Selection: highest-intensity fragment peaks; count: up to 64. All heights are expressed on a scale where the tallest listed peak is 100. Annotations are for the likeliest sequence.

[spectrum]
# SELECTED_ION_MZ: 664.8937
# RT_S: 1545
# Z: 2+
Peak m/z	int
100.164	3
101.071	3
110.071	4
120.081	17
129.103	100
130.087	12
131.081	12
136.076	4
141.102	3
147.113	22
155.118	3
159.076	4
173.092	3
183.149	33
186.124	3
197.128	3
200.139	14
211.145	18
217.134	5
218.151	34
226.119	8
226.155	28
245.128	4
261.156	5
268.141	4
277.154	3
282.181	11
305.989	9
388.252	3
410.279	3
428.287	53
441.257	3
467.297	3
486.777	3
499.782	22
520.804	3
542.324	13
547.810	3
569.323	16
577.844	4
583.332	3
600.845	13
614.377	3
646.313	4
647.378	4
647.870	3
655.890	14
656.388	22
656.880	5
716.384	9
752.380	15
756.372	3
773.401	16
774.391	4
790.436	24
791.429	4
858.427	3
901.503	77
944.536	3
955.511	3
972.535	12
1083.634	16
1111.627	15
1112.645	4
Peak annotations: y1 = 147.113 | y2 = 218.151 | y4 = 428.287 | b3 = 441.257 | b4 = 569.323 | b5 = 716.384 | b6 = 773.401 | b7 = 901.503 | b8^2 = 499.782 | b9 = 1111.627 | y1-H2O = 129.103 | y1-NH3 = 130.087 | y2-H2O = 200.139 | y4-H2O = 410.279 | b6-NH3 = 756.372 | b9-NH3^2 = 547.810 | b10-NH3^2 = 583.332 | prec-H2O^2 = 655.890 | prec-NH3^2 = 656.388 | int PI-CO = 183.149 | int GK = 186.124 | int PI = 211.145 | int KP = 226.155 | int PIA = 282.181 | Q immonium = 101.071 | F immonium = 120.081
Candidate: (cam)-QRVQFGKPIAK
ID confidence: 0.70
Neutral mass: 1327.773 Da

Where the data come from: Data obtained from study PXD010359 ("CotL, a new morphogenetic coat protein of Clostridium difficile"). The sample analysed here came from Clostridioides difficile 630. Sample details: strain: 630; material: spores; extract: total spore proteins, urea 8 M. The protease here was trypsin. Spectra were recorded on Q Exactive HF using HCD fragmentation.